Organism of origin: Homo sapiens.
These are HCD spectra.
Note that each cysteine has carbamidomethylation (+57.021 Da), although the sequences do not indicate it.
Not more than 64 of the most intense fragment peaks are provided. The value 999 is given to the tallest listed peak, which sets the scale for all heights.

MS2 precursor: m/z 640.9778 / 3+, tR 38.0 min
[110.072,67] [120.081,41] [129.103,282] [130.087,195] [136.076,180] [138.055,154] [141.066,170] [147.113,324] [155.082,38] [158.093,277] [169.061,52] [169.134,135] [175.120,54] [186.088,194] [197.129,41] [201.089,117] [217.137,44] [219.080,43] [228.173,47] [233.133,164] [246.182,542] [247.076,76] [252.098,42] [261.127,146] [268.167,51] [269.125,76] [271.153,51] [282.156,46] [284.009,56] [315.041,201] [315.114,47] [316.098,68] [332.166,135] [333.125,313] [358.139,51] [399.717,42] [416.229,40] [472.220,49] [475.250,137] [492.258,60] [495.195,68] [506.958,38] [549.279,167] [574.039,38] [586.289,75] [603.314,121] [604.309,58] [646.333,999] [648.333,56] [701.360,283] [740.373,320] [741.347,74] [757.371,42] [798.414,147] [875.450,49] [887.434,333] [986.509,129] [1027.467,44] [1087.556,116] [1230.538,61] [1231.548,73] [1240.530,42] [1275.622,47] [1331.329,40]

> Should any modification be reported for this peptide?
Yes. To report: oxidation on M3.

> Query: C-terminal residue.
Lysine [K].

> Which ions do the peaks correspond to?
147.113 → y1
246.182 → y2
475.250 → y4
603.314 → y5
740.373 → y6
887.434 → y7
986.509 → y8
1087.556 → y9
1275.622 → y11
186.088 → b2
333.125 → b3
129.103 → y1-H2O
130.087 → y1-NH3
228.173 → y2-H2O
586.289 → y5-NH3
169.061 → b2-NH3
269.125 → b3-CH4SO
315.114 → b3-H2O
316.098 → b3-NH3
158.093 → a2
201.089 → internal AE
219.080 → internal AM[+15.9949]
233.133 → internal M[+15.9949]L-CO
261.127 → internal M[+15.9949]L
332.166 → internal AM[+15.9949]L
358.139 → internal QND
495.195 → internal HQND
110.072 → imm(H)
120.081 → imm(F)

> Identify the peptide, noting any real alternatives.
NAM[+15.9949]LAETSTVFHQNDVK
Confidence: firm, 99%
Next best: nothing close